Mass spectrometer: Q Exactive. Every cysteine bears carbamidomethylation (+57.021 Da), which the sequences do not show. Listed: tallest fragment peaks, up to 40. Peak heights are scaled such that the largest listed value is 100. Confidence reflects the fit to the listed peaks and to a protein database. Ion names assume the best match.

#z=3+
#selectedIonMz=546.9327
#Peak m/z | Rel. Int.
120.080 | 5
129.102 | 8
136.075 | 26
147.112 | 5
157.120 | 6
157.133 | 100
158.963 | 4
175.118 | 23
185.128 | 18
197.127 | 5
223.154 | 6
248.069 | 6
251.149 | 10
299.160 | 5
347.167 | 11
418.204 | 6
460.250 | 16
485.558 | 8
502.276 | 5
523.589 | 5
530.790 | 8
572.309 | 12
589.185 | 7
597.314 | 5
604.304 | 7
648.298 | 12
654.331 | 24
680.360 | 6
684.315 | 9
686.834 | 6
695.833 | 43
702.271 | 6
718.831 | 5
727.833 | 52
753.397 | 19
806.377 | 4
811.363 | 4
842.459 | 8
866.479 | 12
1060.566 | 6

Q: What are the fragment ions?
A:
157.133  a2
175.118  y1
185.128  b2
223.154  HL-CO internal
248.069  SC internal
251.149  HL internal
299.160  y5++
347.167  y3
460.250  y4
485.558  y13+++
502.276  y9++
530.790  y10++
572.309  y11-CH4SO++
597.314  y5
604.304  y11++
654.331  y6
684.315  y12++
695.833  y13-CH4SO++
718.831  y13-H2O++
727.833  y13++
753.397  y7
866.479  y8
1060.566  y10

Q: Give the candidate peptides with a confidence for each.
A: AISCM[+15.9949]GHLVGHLGDR (prob. 99%)